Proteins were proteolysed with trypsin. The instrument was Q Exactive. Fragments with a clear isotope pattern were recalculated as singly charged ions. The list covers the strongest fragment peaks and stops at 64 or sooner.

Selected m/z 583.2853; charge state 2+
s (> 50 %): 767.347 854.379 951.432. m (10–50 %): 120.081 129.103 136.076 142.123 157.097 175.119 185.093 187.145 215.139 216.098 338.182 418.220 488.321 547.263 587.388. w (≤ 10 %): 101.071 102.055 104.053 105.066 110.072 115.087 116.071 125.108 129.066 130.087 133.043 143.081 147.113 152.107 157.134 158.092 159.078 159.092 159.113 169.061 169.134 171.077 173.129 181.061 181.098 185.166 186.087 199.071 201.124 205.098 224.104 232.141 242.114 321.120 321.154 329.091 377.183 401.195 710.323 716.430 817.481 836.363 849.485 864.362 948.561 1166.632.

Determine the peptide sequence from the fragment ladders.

Precursor m/z 583.2853, charge 2+, neutral mass 1164.556 Da.

Reading the y ions from the C-terminus, with water plus a proton (19.018) as the start:
y1 175.119: +156.101 = R
y2 232.141: +57.022 = G
y3 418.220: +186.079 = W
y4 547.263: +129.043 = E
y5 710.323: +163.060 = Y
y6 767.347: +57.024 = G
y7 854.379: +87.032 = S
y8 951.432: +97.053 = P
Subtracting the last y ion from MH+: 214.13 = possibly L/I + T

Combined: (214.13 Da)PSGYEWGR. These steps give only the mass of each gap.

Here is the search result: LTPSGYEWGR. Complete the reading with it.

214.13: LT, 214.132 by calculation
Total: 1164.556 Da calculated, 1164.556 Da from the precursor.

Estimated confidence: 99%
Fragment matches:
| m/z | ion |
|---|---|
| 102.055 | E immonium |
| 136.076 | Y immonium |
| 157.097 | internal PS-CO |
| 158.092 | y1-NH3 |
| 159.092 | W immonium |
| 175.119 | y1 |
| 185.093 | internal PS |
| 187.145 | a2 |
| 215.139 | b2 |
| 224.104 | internal PSG-H2O |
| 232.141 | y2 |
| 242.114 | internal PSG |
| 401.195 | y3-NH3 |
| 418.220 | y3 |
| 547.263 | y4 |
| 710.323 | y5 |
| 767.347 | y6 |
| 836.363 | y7-H2O |
| 854.379 | y7 |
| 951.432 | y8 |